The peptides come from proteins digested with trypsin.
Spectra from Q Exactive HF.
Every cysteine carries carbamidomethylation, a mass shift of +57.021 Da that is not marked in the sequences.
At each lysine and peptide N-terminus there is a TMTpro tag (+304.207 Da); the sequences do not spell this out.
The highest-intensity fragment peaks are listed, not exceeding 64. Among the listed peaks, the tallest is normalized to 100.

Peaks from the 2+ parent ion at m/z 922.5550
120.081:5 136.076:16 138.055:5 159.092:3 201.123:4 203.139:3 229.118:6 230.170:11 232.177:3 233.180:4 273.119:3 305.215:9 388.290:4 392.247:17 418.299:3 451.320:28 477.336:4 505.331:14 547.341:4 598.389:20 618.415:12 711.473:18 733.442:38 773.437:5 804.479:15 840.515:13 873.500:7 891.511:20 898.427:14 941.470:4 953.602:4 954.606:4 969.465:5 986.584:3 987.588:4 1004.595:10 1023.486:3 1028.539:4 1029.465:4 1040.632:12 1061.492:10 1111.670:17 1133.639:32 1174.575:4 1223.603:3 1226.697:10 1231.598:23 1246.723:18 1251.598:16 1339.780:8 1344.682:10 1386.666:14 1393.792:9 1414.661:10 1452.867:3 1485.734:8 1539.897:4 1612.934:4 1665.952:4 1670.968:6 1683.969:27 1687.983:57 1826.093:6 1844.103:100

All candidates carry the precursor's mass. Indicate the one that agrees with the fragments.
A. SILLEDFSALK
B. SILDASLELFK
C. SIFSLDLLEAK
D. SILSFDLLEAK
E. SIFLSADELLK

B, sequence SILDASLELFK.

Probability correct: 99%
Fragment assignments:
immonium F 120.08
int SL 201.12
int LD 229.12
intact tag 305.22
b1 392.25
y1 451.32
a2 477.34
b2 505.33
y2 598.39
b3 618.42
y3 711.47
b4 733.44
b5 804.48
y4 840.52
b6-H2O 873.50
b6 891.51
y5 953.60
y5 isotope 954.61
b7-H2O 986.58
b7-H2O isotope 987.59
b7 1004.60
y6 1040.63
y7 1111.67
b8 1133.64
y8 1226.70
b9 1246.72
y9 1339.78
b10 1393.79
y10 1452.87
parent 1844.10